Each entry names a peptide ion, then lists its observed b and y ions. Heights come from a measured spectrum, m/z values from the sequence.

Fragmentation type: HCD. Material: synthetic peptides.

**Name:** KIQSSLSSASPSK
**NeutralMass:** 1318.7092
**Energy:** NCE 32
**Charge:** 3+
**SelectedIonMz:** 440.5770
147.113  15% y(1)
166.102  2% y(3)^2
209.618  2% y(4)^2
234.145  19% y(2)
242.186  4% b(2)
272.658  1% b(5)^2
288.653  2% y(6)^2
331.198  100% y(3)
370.245  10% b(3)
372.716  3% b(7)^2
418.230  54% y(4)
457.277  9% b(4)
489.267  42% y(5)
544.309  56% b(5)
576.299  63% y(6)
657.393  25% b(6)
663.331  74% y(7)
744.425  3% b(7)
776.415  4% y(8)
831.457  2% b(8)
//

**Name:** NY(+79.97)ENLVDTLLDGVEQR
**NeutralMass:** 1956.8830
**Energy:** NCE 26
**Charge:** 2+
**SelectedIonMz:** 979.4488
175.119  9% y(1)
303.178  8% y(2)
358.080  26% b(2)
432.220  23% y(3)
487.122  26% b(3)
588.310  30% y(5)
601.165  21% b(4)
703.337  36% y(6)
714.249  45% b(5)
813.318  23% b(6)
816.421  43% y(7)
928.345  4% b(7)
929.505  24% y(8)
1029.392  6% b(8)
1030.553  31% y(9)
1142.477  4% b(9)
1145.580  100% y(10)
1244.648  57% y(11)
1255.561  4% b(10)
1357.732  14% y(12)
1471.775  13% y(13)
1526.677  3% b(13)
1600.818  8% y(14)
//

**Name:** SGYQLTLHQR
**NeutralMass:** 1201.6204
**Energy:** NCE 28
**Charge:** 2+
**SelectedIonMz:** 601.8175
175.119  13% y(1)
303.178  24% y(2)
308.124  20% b(3)
436.183  24% b(4)
440.236  44% y(3)
448.259  16% y(7)^2
529.791  29% y(8)^2
549.267  9% b(5)
553.320  32% y(4)
558.301  17% y(9)^2
650.314  3% b(6)
654.368  100% y(5)
767.452  80% y(6)
895.511  41% y(7)
900.457  5% b(8)
1028.516  4% b(9)
//

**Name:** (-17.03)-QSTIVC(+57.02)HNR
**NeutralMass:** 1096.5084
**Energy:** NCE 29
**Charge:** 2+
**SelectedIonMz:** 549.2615
175.119  6% y(1)
289.162  15% y(2)
293.629  7% y(4)^2
300.119  5% b(3)
343.164  22% y(5)^2
399.706  11% y(6)^2
413.203  44% b(4)
426.221  30% y(3)
450.229  9% y(7)^2
493.745  1% y(8)^2
512.271  13% b(5)
586.251  100% y(4)
685.320  76% y(5)
798.404  6% y(6)
809.361  2% b(7)
923.404  2% b(8)
//